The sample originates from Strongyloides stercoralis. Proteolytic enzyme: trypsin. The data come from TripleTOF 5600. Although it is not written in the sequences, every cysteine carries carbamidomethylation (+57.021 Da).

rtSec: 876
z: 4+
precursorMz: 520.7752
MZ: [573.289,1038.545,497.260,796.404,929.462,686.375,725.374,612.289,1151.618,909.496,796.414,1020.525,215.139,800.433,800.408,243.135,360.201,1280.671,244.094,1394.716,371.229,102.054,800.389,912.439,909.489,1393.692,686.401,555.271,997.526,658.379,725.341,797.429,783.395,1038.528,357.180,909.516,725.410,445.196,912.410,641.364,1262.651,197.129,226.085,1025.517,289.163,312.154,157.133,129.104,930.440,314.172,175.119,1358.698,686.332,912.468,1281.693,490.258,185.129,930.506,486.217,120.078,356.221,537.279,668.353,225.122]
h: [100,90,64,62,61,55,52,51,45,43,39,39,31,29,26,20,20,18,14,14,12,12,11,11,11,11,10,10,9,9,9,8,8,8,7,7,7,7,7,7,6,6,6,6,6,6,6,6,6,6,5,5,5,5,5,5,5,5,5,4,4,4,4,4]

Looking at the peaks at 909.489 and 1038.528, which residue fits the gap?
The spacing of 129.039 matches glutamate (E), whose residue mass is 129.043.

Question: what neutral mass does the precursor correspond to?
2079.072 Da, obtained as 4 × (m/z − 1.00728).

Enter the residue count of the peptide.
18 residues long.

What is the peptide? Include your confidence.
KLESDINELEIALDHANR (almost certain)

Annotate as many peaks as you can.
E immonium (102.054), internal IA-CO (157.133), y1 (175.119), internal IA (185.129), internal LE-CO (215.139), internal LE-H2O (225.122), internal LE (243.135), internal NE (244.094), y2 (289.163), internal EIA (314.172), internal LEI (356.221), internal INE (357.180), y3 (360.201), b3 (371.229), internal LESD (445.196), internal NELE (486.217), y4 (497.260), b5-H2O (555.271), b5 (573.289), y5 (612.289), a6 (658.379), b6-H2O (668.353), b6 (686.375), y6 (725.374), b7-NH3 (783.395), y7 (796.404), b7 (800.408), y8 (909.489), b8-NH3 (912.439), b8 (929.462), y9-H2O (1020.525), b9-NH3 (1025.517), y9 (1038.528), y10 (1151.618), y11-H2O (1262.651), y11 (1280.671), y12 (1394.716)

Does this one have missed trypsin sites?
Yes; the enzyme missed 1, after K1.

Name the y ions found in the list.
y1, y2, y3, y4, y5, y6, y7, y8, y9, y10, y11 and y12.